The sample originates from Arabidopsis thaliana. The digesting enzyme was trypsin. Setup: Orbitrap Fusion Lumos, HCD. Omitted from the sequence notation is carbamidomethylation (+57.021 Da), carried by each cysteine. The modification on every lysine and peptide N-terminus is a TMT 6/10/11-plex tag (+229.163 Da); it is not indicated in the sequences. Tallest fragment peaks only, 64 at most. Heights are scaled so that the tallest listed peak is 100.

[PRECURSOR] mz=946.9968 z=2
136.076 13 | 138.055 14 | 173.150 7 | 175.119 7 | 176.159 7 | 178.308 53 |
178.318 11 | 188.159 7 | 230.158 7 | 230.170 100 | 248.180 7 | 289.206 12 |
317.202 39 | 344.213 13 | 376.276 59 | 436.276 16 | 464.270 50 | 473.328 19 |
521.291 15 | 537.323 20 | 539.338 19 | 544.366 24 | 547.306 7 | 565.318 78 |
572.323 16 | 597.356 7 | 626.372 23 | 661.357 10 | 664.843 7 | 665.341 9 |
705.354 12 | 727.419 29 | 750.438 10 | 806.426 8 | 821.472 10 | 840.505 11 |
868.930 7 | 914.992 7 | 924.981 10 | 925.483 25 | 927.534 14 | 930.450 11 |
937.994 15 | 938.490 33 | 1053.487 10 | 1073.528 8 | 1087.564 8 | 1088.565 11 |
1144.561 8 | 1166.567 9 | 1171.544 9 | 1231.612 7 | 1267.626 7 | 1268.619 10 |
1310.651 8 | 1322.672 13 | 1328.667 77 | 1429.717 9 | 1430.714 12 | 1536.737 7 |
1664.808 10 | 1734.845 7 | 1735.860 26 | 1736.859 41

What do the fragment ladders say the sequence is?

The precursor sits at m/z 946.9968 with charge 2+, so the neutral mass is 1891.979 Da.

The y series is read from the C-terminus and starts from water plus a proton (19.018):
y1 376.276: +357.258 = K(+229.16)
y2 539.338: +163.062 = Y
y3 626.372: +87.034 = S
y4 727.419: +101.047 = T
y5 840.505: +113.086 = L/I
y6 927.534: +87.029 = S
y7 1087.564: +160.030 = C(+57.02)
y9 1231.612: +144.048 = a gap that may be G + S (this step gives no order)
y10 1328.667: +97.055 = P
y11 1429.717: +101.050 = T
Interval from the last y ion to the full peptide (MH+): 463.27 = a gap that may be A + Y, or F + S, or H + P, after taking off the terminal +229.16 (this step gives no order)

Take a proton (1.007) as the start and read the b series from the N-terminus:
b1 317.202: +316.195 = S with the terminal +229.16
b2 464.270: +147.068 = F
b3 565.318: +101.048 = T
b? 806.426: +241.108 = unidentified residues
b? 1053.487: +247.061 = a gap that may be C(+57.02) + S (this step gives no order)
b? 1166.567: +113.080 = L/I
b? 1267.626: +101.059 = T
Beyond the last b ion, up to the whole peptide (MH+, less water): 607.35 = unidentified residues

Result: SFTP[144.048 Da]CSLTSYK, incomplete where a mass is shown. Leu and Ile weigh the same, so both are written L.

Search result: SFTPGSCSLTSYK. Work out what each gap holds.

Gap 144.048 -> GS (144.053)
Peptide mass: 1891.976 Da (calculated).

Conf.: 99%
Ions assigned:
Y immonium 136.076
tag ion 230.170
a(1) 289.206
b(1) 317.202
y(1) 376.276
a(2) 436.276
b(2) 464.270
a(3) 537.323
y(2) 539.338
b(3)-H2O 547.306
b(3) 565.318
y(3) 626.372
y(10)^2 664.843
y(10)^2 isotope 665.341
y(4) 727.419
b(6) 806.426
y(5) 840.505
y(6) 927.534
p-H2O^2 937.994
p-NH3^2 938.490
b(8) 1053.487
y(7) 1087.564
y(7) isotope 1088.565
b(9) 1166.567
y(9) 1231.612
b(10) 1267.626
b(10) isotope 1268.619
y(10)-H2O 1310.651
y(10) 1328.667
y(11) 1429.717
y(11) isotope 1430.714